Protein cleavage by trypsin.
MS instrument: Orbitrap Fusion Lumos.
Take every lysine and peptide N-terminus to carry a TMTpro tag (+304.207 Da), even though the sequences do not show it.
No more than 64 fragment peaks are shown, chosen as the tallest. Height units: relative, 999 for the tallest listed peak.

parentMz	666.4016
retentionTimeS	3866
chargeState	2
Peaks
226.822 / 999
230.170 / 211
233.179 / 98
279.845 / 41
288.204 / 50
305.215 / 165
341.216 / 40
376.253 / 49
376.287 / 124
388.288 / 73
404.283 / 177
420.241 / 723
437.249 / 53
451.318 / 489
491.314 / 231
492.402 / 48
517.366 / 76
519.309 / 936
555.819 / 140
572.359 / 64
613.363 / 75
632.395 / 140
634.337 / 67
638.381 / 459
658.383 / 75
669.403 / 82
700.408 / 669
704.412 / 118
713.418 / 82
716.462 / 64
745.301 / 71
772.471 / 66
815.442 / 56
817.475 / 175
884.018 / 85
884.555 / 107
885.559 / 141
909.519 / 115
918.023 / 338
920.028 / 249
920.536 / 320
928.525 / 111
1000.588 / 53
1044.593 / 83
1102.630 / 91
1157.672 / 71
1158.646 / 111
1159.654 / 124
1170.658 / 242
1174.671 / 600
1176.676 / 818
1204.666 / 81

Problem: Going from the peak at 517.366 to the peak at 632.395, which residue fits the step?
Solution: Subtraction gives 115.029, which matches the residue mass of aspartate (D) (115.027).

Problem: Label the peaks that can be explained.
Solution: 288.204 [y(2) +LR] | 700.408 [y(6)] | 815.442 [y(7) +D] | 928.525 [y(8) +I] | 404.283 [b(1) +V] | 517.366 [b(2) +I] | 632.395 [b(3) +D] | 817.475 [b(5) +GQ] | 1044.593 [b(7) +IN] | 1157.672 [b(8) +L] | 376.287 [a(1)] | 305.215 [cleaved tag]

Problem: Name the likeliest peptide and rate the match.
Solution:
  VIDGQINLR: 99%

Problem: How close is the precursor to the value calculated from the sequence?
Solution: The mass error is -0.5 ppm, as the calculated m/z is 666.4019.

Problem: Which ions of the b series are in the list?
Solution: b1, b2, b3, b5, b7 and b8.

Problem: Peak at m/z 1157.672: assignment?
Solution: At m/z 1157.672: b(8), corresponding to the first 8 residues (VIDGQINL), charge 1+.